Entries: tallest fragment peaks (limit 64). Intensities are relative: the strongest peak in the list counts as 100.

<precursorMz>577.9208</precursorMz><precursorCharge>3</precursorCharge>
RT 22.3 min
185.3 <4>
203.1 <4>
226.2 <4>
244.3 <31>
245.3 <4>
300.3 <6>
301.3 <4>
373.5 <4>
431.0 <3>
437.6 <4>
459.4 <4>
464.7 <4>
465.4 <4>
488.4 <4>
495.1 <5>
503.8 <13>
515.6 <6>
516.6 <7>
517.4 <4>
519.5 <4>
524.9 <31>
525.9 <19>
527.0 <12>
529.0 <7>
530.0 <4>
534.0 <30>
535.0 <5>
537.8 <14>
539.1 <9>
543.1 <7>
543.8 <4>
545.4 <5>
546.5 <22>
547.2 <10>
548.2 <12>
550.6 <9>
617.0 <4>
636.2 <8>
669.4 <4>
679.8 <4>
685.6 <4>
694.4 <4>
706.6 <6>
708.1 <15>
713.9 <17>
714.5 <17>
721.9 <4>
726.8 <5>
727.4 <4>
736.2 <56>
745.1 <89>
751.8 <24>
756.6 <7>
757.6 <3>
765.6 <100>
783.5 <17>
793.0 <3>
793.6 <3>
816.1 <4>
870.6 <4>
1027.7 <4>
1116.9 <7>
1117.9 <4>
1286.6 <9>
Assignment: TTDGSES[Formyl]PPDTEKDPK - 40%; else TTDGSESPPDT[Formyl]EKDPK - 25%; else TTDGS[Formyl]ESPPDTEKDPK - 20%; else anything else - 15%
Too few site-determining ions to place the modification firmly.
Observed mass: 1730.741 Da
Peak assignments (best match): y14++ 765.6 | b14++ 745.1 | b14-H2O++ or b14-NH3++ 736.2 | y2 244.3 | y13++ 708.1 | y2-H2O 226.2 | b2 203.1 | y8++ 465.4 | y15++ 816.1 | b15++ 793.6

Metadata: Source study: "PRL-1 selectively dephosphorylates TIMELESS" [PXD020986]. The sample was taken from Drosophila melanogaster. The sample: strain: S2; material: cells, immunoprecipitated gel band. The proteins had been digested by trypsin. Peptides were fragmented with CID and the spectra were recorded on LTQ Orbitrap Elite. Fragment tolerance: 0.5 m/z.